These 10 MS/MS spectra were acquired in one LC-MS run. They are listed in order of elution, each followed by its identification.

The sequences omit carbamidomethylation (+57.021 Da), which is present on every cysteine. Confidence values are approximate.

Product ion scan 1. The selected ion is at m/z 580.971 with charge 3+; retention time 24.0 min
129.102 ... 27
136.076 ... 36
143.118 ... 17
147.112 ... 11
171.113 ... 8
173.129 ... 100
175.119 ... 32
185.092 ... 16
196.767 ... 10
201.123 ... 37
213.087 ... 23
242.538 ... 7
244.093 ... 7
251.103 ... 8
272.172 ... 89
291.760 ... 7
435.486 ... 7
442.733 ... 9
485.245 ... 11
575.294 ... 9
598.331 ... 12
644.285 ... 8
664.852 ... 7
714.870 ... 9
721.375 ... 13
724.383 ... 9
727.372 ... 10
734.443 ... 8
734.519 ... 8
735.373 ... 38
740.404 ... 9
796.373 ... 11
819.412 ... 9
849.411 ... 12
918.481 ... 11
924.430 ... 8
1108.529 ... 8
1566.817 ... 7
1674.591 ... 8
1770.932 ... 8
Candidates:
* RQEALEEQSRLEPR | fairly confident, 90%
Theoretical neutral mass: 1739.8915 Da
Intensity explained: 31%
Fragment matches: 175.119 [y1], 272.172 [y2], 485.245 [b4], 598.331 [b5], 727.372 [b6], 735.373 [b12^2], 740.404 [y6-NH3], 575.294 [prec-NH3^3]

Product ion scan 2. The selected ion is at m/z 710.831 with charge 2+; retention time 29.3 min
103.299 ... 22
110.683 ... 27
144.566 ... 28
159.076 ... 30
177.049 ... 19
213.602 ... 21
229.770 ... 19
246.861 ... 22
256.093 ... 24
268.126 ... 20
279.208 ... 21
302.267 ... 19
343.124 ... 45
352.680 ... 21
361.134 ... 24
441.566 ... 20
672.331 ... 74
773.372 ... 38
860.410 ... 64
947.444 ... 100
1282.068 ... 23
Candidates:
* DSASLSSTPSESPR | fairly confident, 90%
Theoretical neutral mass: 1419.6478 Da
Intensity explained: 59%
Fragment matches: 672.331 [y6], 773.372 [y7], 860.410 [y8], 947.444 [y9], 361.134 [b4], 256.093 [b3-H2O], 343.124 [b4-H2O], 159.076 [internal-SA]

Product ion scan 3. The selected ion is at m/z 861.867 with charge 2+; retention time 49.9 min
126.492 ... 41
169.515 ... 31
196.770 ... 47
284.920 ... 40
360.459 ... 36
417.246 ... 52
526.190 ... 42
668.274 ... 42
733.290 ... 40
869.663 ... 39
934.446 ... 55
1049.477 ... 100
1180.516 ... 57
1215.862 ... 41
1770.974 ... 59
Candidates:
* QNDGQMDSEDSVLER | fairly confident, 90%
Theoretical neutral mass: 1721.7163 Da
Intensity explained: 42%
Fragment matches: 417.246 [y3], 934.446 [y8], 1049.477 [y9], 1180.516 [y10], 526.190 [b5-NH3]

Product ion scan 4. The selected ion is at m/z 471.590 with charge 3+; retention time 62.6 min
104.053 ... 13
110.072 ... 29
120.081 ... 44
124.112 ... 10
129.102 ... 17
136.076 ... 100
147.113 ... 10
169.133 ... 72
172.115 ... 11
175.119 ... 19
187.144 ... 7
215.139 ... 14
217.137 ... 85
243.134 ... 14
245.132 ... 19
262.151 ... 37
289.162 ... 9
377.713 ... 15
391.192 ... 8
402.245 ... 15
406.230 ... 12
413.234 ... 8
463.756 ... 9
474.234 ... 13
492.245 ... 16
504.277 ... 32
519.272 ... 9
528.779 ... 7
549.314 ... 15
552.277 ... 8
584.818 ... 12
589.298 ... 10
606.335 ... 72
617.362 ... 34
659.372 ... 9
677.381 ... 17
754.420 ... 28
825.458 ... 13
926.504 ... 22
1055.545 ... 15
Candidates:
* IMIETAHIIESR | confident, 99%
Theoretical neutral mass: 1411.7493 Da
Intensity explained: 48%
Fragment matches: 175.119 [y1], 262.151 [y2], 391.192 [y3], 504.277 [y4], 617.362 [y5], 754.420 [y6], 377.713 [y6^2], 825.458 [y7], 413.234 [y7^2], 926.504 [y8], 463.756 [y8^2], 1055.545 [y9], 584.818 [y10^2], 245.132 [b2], 519.272 [y9-H2O^2], 217.137 [a2], 215.139 [internal-IE-CO], 243.134 [internal-IE], 104.053 [immonium M], 110.072 [immonium H]

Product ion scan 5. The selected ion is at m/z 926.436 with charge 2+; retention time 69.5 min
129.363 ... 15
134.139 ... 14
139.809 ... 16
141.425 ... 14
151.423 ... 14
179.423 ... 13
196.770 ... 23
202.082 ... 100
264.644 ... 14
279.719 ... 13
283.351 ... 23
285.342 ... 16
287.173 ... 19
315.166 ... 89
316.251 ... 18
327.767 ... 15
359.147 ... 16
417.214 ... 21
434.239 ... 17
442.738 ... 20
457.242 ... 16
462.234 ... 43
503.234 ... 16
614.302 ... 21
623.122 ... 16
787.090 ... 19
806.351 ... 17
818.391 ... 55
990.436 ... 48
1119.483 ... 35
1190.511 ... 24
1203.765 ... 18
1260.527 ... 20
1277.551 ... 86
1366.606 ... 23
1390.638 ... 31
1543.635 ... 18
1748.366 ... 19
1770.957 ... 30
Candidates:
* SNIFISAEGDGFGSSHAR | confident, 99%
Theoretical neutral mass: 1850.8547 Da
Intensity explained: 56%
Fragment matches: 614.302 [y6], 818.391 [y8], 990.436 [y10], 1119.483 [y11], 1190.511 [y12], 1277.551 [y13], 1390.638 [y14], 202.082 [b2], 315.166 [b3], 462.234 [b4], 1260.527 [y13-NH3], 287.173 [a3], 434.239 [a4]

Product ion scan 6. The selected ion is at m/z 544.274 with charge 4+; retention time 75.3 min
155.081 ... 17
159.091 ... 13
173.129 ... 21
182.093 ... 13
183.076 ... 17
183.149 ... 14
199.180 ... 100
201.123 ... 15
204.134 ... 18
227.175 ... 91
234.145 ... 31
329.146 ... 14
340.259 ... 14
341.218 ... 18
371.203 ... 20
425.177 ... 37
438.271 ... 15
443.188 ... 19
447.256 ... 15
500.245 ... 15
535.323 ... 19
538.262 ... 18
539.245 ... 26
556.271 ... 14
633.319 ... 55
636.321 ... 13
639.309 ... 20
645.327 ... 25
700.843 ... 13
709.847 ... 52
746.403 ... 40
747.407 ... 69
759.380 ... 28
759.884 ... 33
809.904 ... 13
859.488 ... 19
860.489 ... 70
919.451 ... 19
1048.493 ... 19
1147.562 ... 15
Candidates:
* QAENLTVEYDRLLEEHSK | confident, 99%
Theoretical neutral mass: 2173.0651 Da
Intensity explained: 40%
Fragment matches: 234.145 [y2], 371.203 [y3], 500.245 [y4], 645.327 [y10^2], 709.847 [y11^2], 759.380 [y12^2], 809.904 [y13^2], 329.146 [b3], 443.188 [b4], 556.271 [b5], 1048.493 [b9], 636.321 [y10-H2O^2], 700.843 [y11-H2O^2], 182.093 [b2-H2O], 183.076 [b2-NH3], 425.177 [b4-H2O], 538.262 [b5-H2O], 539.245 [b5-NH3], 639.309 [b6-H2O], 759.884 [y12^2 M+1]
Likely also present: ILIIGESGVGK [z=2] - 204.134 [y2], 227.175 [b2], 340.259 [b3], 447.256 [y5], 633.319 [y7], 746.403 [y8], 859.488 [y9]

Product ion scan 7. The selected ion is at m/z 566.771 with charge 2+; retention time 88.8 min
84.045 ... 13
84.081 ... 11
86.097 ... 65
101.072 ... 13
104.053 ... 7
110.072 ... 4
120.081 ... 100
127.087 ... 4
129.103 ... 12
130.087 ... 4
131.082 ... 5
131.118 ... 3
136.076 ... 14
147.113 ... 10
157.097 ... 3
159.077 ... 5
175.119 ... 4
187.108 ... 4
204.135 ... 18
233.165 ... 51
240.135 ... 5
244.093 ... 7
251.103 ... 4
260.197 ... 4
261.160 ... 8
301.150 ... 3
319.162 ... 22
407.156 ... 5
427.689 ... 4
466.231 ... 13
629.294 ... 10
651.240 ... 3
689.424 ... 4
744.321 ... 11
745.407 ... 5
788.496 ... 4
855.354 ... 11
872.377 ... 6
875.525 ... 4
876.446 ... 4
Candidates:
* FLQDYFDGK | confident, 99%
Theoretical neutral mass: 1131.5237 Da
Intensity explained: 85%
Fragment matches: 147.113 [y1], 204.135 [y2], 319.162 [y3], 466.231 [y4], 629.294 [y5], 744.321 [y6], 872.377 [y7], 261.160 [b2], 129.103 [y1-H2O], 130.087 [y1-NH3], 187.108 [y2-NH3], 301.150 [y3-H2O], 855.354 [y7-NH3], 427.689 [y7-H2O^2], 233.165 [a2], 244.093 [internal-QD], 407.156 [internal-QDY], 84.045 [immonium Q-NH3], 84.081 [immonium K-NH3], 86.097 [immonium L/I], 101.072 [immonium Q], 120.081 [immonium F], 136.076 [immonium Y]

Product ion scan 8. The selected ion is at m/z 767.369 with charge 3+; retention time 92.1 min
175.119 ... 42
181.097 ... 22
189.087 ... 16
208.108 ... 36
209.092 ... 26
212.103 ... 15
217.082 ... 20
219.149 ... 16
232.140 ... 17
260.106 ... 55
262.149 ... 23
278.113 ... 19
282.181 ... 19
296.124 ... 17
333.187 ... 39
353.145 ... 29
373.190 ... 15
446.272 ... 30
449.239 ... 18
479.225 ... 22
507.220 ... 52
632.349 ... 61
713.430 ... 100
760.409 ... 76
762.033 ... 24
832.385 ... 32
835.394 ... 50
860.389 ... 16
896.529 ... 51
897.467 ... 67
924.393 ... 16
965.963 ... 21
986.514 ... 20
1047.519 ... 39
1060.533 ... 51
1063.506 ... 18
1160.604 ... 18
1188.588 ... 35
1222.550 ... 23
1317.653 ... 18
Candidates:
* QPSGPGLTDMQQYHQWLASR | confident, 99%
Theoretical neutral mass: 2299.0804 Da
Intensity explained: 65%
Fragment matches: 175.119 [y1], 262.149 [y2], 333.187 [y3], 446.272 [y4], 632.349 [y5], 760.409 [y6], 897.467 [y7], 449.239 [y7^2], 1060.533 [y8], 1188.588 [y9], 832.385 [y13^2], 965.963 [y16^2], 208.108 [b2-H2O], 209.092 [b2-NH3], 296.124 [b3-NH3], 353.145 [b4-NH3], 507.220 [b6-NH3], 835.394 [b9-H2O], 1222.550 [b12-H2O], 189.087 [internal-TD-CO], 212.103 [internal-GPG], 217.082 [internal-TD], 260.106 [internal-MQ]

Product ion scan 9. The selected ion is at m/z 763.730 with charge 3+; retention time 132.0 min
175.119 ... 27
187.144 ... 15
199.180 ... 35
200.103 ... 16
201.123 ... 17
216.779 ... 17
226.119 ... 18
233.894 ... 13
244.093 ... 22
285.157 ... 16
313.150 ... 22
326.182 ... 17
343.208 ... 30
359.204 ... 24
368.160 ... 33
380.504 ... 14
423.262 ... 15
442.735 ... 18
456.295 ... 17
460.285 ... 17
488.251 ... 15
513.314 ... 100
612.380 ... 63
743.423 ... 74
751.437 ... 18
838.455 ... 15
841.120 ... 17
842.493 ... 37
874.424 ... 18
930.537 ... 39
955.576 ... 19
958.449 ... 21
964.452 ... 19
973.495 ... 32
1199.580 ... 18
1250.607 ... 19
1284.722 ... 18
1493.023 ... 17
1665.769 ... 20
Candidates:
* GSSVPQFTNSPTMIVMVGLPAR | fairly confident, 90%
Theoretical neutral mass: 2288.1657 Da
Intensity explained: 45%
Fragment matches: 175.119 [y1], 343.208 [y3], 456.295 [y4], 513.314 [y5], 612.380 [y6], 743.423 [y7], 842.493 [y8], 955.576 [y9], 1284.722 [y12], 326.182 [y3-NH3], 313.150 [b4-H2O], 226.119 [internal-PQ]

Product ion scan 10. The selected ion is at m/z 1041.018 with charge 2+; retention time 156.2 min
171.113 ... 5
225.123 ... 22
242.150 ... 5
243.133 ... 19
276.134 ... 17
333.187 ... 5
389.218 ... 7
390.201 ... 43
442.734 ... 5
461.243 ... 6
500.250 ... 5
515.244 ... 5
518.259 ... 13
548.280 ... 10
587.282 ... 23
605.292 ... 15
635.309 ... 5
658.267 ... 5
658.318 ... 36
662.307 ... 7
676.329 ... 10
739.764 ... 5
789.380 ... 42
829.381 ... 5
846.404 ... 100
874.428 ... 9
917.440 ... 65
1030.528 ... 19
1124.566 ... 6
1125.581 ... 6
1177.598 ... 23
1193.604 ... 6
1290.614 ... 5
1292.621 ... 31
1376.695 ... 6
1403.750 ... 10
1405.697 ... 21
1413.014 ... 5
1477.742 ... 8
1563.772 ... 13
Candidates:
* (ac)-SLFQSALDFLAGPGSSGAASR | confident, 99%
Theoretical neutral mass: 2080.0225 Da
Intensity explained: 86%
Fragment matches: 333.187 [y3], 461.243 [y5], 548.280 [y6], 635.309 [y7], 789.380 [y9], 846.404 [y10], 917.440 [y11], 1030.528 [y12], 1177.598 [y13], 1292.621 [y14], 1405.697 [y15], 1563.772 [y17], 243.133 [b2], 390.201 [b3], 518.259 [b4], 605.292 [b5], 676.329 [b6], 829.381 [y10-NH3], 225.123 [b2-H2O], 500.250 [b4-H2O], 587.282 [b5-H2O], 658.318 [b6-H2O], 242.150 [internal-LAG], 276.134 [internal-FQ], 389.218 [internal-LFQ]

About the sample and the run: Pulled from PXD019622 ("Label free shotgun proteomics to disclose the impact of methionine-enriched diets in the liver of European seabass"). The sample was prepared from Dicentrarchus labrax. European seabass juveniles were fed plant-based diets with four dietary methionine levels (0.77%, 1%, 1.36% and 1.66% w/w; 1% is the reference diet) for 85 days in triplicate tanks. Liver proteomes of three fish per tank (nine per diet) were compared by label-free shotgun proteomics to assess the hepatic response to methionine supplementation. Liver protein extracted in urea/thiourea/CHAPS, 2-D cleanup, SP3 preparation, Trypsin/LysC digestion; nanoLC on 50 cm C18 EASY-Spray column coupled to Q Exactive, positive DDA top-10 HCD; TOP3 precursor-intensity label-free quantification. Conditions of this sample: material: liver; time: 85 days of feeding. Digestion: trypsin. Acquisition instrument: Q Exactive.